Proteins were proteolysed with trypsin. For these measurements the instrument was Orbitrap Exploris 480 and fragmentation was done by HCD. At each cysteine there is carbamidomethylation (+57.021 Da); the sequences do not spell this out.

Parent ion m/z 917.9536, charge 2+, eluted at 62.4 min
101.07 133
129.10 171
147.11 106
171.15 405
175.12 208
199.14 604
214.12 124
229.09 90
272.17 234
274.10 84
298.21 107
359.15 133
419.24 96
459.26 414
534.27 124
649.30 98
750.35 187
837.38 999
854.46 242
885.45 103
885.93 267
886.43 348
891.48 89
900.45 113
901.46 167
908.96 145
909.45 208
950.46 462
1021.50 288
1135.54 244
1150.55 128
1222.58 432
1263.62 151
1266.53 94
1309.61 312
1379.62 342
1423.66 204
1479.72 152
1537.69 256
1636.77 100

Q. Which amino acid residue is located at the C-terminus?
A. Arginine, R.

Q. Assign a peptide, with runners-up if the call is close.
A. VVVNNSSNAISTDDMIR
Est. probability: 0.99
Not ruled out: none close

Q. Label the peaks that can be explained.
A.
837.38: y7
199.14: b2
950.46: y8
1222.58: y11
171.15: a2
1309.61: y12
1021.50: y9
1537.69: y14
1135.54: y10
175.12: y1
909.45: parent-NH3(2+)
1423.66: y13
750.35: y6
214.12: internal-VN
534.27: y4
298.21: b3
885.45: b9
1636.77: y15
649.30: y5
419.24: y3
229.09: internal-NN